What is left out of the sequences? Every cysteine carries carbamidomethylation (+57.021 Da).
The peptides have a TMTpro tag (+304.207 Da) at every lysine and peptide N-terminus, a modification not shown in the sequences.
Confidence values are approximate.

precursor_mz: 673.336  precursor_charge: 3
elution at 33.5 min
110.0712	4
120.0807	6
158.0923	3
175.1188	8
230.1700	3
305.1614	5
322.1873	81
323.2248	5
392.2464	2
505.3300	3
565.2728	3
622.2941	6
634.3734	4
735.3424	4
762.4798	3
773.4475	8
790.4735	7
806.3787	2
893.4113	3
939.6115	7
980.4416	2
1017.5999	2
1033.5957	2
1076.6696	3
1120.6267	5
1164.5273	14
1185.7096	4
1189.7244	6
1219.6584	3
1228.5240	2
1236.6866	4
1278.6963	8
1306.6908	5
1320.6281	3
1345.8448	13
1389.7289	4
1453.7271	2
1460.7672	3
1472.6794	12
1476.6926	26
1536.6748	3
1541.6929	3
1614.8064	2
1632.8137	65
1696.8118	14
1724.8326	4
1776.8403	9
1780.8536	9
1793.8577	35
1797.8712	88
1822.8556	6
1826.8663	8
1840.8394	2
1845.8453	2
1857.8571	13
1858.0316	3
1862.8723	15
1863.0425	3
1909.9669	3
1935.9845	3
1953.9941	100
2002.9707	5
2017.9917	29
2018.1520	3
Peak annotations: 175.12: y1 +R; 322.19: y2 +F; 565.27: y5 +AGD; 1228.52: y12; 392.25: b1 +S; 505.33: b2 +L; 634.37: b3 +E; 790.47: b4 +R; 1219.66: b9; 1306.69: b10 +S; 1453.73: b11 +M[+15.9949]; 1696.81: b14 +AGD; 158.09: y1-NH3; 305.16: y2-NH3; 735.34: y7-CH4SO; 806.38: y8-CH4SO; 893.41: y9-CH4SO; 980.44: y10-CH4SO; 1164.53: y12-CH4SO; 1320.63: y13-CH4SO; 773.45: b4-NH3; 1389.73: b11-CH4SO; 1460.77: b12-CH4SO; 1632.81: b14-CH4SO; 1826.87: b15-NH3; 762.48: a4; 1278.70: a10; 2017.99: precursor; 120.08: imm(F)
Peptide: SLERPSSSASM[+15.9949]AGDFR
ID confidence: 99%
Calculated monoisotopic mass: 2016.9859 Da
Explained intensity: 42%
Bonds covered: 9 of 15
Neutral mass: 2016.986 Da
Order not fixed by the main ion series: P5-A9, A12-D14

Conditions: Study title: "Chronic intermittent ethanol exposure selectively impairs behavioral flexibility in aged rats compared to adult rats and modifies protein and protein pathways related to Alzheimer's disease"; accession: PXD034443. Sample origin: Rattus norvegicus. Sample details: material: hippocampus; time: young adult (8 weeks old at start); tmt mix: ethanol gavage and water gavage rats; fraction: 18. The protein sample was treated with trypsin for digestion. The instrument in this experiment was Q Exactive HF.